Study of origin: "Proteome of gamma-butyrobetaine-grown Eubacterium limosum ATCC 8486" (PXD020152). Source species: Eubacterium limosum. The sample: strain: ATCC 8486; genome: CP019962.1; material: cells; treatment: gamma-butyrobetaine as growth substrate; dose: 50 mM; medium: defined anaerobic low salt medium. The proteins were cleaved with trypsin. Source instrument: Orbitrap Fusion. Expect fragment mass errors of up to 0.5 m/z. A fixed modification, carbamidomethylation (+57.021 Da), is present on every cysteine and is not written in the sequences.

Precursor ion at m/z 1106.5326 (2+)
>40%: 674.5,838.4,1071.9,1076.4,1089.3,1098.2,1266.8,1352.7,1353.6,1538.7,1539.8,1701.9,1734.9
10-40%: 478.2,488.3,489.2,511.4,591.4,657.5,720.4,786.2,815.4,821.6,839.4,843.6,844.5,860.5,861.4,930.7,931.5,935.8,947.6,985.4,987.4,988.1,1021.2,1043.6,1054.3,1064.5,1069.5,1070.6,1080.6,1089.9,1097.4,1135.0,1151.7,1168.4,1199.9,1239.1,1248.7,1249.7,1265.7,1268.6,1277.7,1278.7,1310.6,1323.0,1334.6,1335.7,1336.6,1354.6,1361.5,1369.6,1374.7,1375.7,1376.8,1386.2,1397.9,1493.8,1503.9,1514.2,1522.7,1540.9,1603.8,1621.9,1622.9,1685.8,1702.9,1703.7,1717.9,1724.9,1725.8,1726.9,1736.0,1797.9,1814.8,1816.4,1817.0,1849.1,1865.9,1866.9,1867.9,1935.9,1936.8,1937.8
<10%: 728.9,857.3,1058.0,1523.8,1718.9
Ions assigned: y12 1352.7, y13 1538.7, b15 1734.9, y12+i 1353.6, y14 1701.9, y13+i 1539.8, b6 674.5, b7 860.5, y14+i 1702.9, y4 478.2, b15+i 1736.0, b6-NH3 657.5, b8 947.6, prec-H2O(2+) 1097.4, b14 1621.9, y11 1265.7, y6 720.4, b12-NH3 1374.7, b16 1865.9, b12-NH3+i 1375.7, b11 1277.7, y15 1814.8, y5 591.4, b7+i 861.4, y9 1064.5, b14-H2O 1603.8, y7 821.6, y15-NH3 1797.9, y10 1151.7, b15-NH3 1717.9, y12-NH3 1335.7, b14+i 1622.9, b5 511.4, b9-H2O 1043.6, y12-NH3+i 1336.6, b15-NH3+i 1718.9
Best hit: NIAVIYWSNSENTEIMAEK
Match probability: 99%
Elemental formula: C97H150N24O33S
Intensity explained: 46%
Bond coverage: 13 of 18
Neutral mass: 2211.051 Da
Order taken from the database: N1-V4, A17-K19